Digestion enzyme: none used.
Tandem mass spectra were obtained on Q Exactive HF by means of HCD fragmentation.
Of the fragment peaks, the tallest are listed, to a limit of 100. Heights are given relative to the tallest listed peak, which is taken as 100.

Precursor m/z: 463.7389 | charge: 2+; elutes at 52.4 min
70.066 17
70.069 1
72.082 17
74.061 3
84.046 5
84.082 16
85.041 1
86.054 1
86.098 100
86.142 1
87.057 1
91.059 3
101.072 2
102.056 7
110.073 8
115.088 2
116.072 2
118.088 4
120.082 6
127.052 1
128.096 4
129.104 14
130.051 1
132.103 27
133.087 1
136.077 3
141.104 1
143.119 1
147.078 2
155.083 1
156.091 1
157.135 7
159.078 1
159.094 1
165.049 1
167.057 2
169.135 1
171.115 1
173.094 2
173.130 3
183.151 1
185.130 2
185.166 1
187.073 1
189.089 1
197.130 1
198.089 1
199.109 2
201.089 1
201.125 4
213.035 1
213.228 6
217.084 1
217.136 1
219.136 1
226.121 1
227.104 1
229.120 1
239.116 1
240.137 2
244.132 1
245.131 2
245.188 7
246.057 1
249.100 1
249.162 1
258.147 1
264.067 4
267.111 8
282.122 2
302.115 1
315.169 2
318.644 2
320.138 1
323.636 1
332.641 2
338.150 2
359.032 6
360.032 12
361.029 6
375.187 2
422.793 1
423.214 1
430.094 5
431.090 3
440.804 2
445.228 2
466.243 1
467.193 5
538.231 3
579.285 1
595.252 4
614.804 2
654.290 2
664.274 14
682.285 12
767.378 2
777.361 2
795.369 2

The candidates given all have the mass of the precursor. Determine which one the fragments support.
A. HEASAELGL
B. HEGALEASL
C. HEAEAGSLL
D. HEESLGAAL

Answer: C (HEAEAGSLL).

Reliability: 0.99
Assigned peaks:
mz,ion
132.103,y1
245.188,y2
267.111,b2
338.150,b3
467.193,b4
538.231,b5
595.252,b6
682.285,b7
795.369,b8
249.100,b2-H2O
320.138,b3-H2O
664.274,b7-H2O
332.641,b7-H2O^2
777.361,b8-H2O
239.116,a2
654.290,a7
767.378,a8
173.094,internal-EA-CO
173.130,internal-SL-CO
201.089,internal-EA
201.125,internal-SL
240.137,internal-GSL-H2O
258.147,internal-GSL
84.046,E-H2O immonium
86.098,L/I immonium
102.056,E immonium
110.073,H immonium